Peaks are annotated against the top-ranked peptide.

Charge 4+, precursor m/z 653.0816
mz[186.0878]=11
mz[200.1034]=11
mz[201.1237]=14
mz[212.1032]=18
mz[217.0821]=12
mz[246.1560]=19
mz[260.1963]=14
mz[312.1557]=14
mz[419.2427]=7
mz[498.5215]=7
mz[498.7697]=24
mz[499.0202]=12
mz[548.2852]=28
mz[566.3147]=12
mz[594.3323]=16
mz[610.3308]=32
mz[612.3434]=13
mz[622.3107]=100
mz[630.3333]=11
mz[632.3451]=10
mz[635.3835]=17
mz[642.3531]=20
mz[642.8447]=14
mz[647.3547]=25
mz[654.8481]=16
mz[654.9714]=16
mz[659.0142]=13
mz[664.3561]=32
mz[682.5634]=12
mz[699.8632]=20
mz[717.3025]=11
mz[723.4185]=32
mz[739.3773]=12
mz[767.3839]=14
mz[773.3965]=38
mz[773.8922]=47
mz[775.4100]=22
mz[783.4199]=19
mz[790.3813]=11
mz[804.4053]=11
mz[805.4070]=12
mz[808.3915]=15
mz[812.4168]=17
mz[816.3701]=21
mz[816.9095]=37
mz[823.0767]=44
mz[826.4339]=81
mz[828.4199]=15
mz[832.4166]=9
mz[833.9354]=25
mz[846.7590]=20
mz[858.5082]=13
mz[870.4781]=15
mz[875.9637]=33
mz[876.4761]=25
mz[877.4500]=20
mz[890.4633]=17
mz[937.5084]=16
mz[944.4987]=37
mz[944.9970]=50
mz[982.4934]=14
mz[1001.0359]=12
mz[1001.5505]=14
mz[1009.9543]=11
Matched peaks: 419.2427 -> y3+ +IMR, 548.2852 -> y4+ +E, 647.3547 -> y5+ +V, 775.4100 -> y6+ +Q, 826.4339 -> y15++, 875.9637 -> y16++ +V, 944.4987 -> y17++ +H, 1001.0359 -> y18++ +L, 823.0767 -> y22+++, 846.7590 -> y23+++ +A, 200.1034 -> b3+ +AAG, 630.3333 -> y5-NH3+, 212.1032 -> internal GGP, 944.9970 -> y17++ iso1
Putative IDs:
#1 AAGMDYLHVPVRGGPTPDQVEIMR (0.90)
Modifications: none
Formula: C113H181N33O34S2
Share of listed intensity explained: 29%
Cleavages seen: 11 of 23
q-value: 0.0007
Protein match: Phosphatase (CCNA_00973, A0A0H3C6T6)
Organism: Caulobacter vibrioides
Observed mass: 2608.297 Da
Stretches of unproven order: M4-Y6, P10-D18, I22-R24

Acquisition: The biological source of the sample is Caulobacter vibrioides NA1000. Sample conditions: strain: NA1000; material: cells; genotype: wild type; time: exponential phase; medium: PYE; extract: SCX fraction, IMAC phosphopeptide enrichment. Digestion of the proteins employed trypsin. Fragment spectra were generated by HCD and measured on Q Exactive.